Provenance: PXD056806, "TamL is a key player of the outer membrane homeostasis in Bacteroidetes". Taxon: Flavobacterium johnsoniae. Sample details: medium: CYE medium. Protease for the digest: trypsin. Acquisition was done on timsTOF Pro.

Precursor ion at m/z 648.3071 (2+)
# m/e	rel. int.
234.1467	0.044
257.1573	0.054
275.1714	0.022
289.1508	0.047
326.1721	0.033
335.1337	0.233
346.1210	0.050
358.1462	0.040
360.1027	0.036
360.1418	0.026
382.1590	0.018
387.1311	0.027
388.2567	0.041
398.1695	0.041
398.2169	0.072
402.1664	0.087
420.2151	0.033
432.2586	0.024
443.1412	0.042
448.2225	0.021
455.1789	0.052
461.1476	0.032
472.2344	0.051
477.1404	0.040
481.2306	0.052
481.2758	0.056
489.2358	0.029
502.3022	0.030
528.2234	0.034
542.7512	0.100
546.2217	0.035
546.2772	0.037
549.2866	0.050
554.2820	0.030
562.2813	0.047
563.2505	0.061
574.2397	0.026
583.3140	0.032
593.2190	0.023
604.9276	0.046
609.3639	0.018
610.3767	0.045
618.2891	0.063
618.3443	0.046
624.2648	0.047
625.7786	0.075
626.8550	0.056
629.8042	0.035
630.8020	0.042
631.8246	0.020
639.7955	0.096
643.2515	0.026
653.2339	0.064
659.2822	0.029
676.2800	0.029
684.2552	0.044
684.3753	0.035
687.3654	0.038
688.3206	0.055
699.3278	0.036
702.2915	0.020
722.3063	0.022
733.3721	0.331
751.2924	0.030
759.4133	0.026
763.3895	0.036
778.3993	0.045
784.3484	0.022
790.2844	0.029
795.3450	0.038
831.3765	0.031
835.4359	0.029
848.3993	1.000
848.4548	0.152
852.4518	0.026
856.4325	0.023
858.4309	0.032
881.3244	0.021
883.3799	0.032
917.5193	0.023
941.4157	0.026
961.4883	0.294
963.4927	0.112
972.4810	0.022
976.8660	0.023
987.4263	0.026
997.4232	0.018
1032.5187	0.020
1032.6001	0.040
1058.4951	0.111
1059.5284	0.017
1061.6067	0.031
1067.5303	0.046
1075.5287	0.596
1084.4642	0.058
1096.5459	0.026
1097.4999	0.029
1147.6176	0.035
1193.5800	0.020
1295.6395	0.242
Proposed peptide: GYNLDDETIQK (confident, 98%)
Mods: none | Intensity explained: 47% | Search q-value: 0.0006 | Protein match: 6-phosphogluconate dehydrogenase, decarboxylating (Fjoh_4799, A5FAH3) | Stretches of unproven order: G1-Y2, E7-T8, Q10-K11
Matched peaks:
848.3993 y7
1075.5287 y9
733.3721 y6
961.4883 y8
335.1337 b3
1058.4951 y9-NH3
639.7955 parent-NH3(2+)
563.2505 b5
472.2344 y8-H2O(2+)
618.3443 y5
388.2567 y3
360.1027 DDE internal
546.2217 b5-NH3
831.3765 y7-NH3
790.2844 b7-NH3
275.1714 y2
448.2225 b4